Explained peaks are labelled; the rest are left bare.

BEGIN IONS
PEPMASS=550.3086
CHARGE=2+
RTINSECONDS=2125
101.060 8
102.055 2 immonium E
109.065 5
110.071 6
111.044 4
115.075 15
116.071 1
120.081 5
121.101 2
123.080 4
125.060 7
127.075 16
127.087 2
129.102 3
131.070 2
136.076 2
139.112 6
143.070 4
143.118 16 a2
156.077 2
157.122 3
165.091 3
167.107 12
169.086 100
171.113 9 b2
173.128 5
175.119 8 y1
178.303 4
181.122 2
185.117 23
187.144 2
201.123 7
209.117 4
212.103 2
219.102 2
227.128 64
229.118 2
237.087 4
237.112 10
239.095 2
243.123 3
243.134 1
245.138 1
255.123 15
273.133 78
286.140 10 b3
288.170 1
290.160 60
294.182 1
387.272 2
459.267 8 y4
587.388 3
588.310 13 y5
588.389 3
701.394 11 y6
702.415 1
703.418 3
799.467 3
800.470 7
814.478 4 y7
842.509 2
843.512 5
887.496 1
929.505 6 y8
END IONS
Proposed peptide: GLDLIEGQVR
Match confidence: 0.90
PTMs: none; Elemental formula: C47H82N14O16; Calculated mass: 1098.6033 Da; Bond coverage: 6 of 9; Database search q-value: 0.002; Measured neutral mass: 1098.603 Da

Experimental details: Sample organism: Scylla paramamosain. The protein sample was treated with trypsin for digestion. Spectra were recorded on Orbitrap Fusion Lumos using HCD fragmentation.